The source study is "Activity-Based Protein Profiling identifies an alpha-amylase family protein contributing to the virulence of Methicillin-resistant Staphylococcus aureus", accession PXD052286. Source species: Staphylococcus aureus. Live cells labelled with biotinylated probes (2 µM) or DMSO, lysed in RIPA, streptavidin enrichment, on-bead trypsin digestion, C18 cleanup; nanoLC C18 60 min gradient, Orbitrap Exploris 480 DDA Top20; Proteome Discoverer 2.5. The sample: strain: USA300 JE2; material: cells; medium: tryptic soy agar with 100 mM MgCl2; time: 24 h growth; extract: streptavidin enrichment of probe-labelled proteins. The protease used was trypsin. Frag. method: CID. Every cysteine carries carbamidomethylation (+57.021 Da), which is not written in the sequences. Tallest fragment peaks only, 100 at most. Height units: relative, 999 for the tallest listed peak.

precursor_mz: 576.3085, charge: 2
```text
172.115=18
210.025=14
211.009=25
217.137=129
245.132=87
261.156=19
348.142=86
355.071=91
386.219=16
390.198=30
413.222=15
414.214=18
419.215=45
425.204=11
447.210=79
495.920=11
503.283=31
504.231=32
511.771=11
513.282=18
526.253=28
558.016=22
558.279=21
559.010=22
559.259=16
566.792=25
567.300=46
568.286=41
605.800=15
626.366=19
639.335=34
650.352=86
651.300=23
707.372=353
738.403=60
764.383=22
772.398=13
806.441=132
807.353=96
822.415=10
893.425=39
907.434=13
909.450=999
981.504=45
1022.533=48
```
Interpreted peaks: y6 738.403, prec-H2O++ 567.300, y8 981.504, y5 639.335, y4 526.253, b6 626.366, b5 513.282, b4 414.214, a4 386.219, y3 425.204
Assignment: GLGWVLTYDK (prob. 90%)
Modifications: none
Calculated mass: 1150.6023 Da
Intensity explained: 10%
Bond coverage: 5 of 9
Residues the ladder does not order: G1-L2, G3-W4, Y8-K10